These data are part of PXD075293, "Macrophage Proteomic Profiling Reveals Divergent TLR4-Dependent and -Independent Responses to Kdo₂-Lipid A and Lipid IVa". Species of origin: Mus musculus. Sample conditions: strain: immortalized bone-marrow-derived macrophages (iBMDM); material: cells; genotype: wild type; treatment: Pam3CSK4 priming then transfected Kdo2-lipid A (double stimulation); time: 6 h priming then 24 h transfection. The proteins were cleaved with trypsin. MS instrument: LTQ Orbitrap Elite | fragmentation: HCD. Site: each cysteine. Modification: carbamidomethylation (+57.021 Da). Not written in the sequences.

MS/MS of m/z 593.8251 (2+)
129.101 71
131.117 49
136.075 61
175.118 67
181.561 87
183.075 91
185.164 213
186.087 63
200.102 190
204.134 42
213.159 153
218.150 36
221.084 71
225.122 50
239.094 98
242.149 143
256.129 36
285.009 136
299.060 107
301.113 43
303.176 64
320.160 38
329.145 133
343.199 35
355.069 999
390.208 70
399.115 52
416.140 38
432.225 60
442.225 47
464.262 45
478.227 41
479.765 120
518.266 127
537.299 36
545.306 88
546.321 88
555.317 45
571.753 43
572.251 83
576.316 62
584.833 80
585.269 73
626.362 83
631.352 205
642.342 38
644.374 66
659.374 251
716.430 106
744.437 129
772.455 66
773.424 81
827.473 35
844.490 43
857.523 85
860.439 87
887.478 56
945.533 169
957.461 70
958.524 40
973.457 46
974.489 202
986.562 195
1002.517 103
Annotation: 175.118 -> y(1), 185.164 -> a(2), 213.159 -> b(2), 303.176 -> y(2), 432.225 -> y(3), 545.306 -> y(4), 626.362 -> y(5)-18, 642.342 -> b(6), 644.374 -> y(5), 773.424 -> y(6), 860.439 -> y(7), 957.461 -> y(8)-17, 974.489 -> y(8)
Match: VLNSEVLEQR [0.99]
Modifications: none
Explained intensity: 20%
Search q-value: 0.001
Protein's organism: Mus musculus
Neutral mass: 1185.636 Da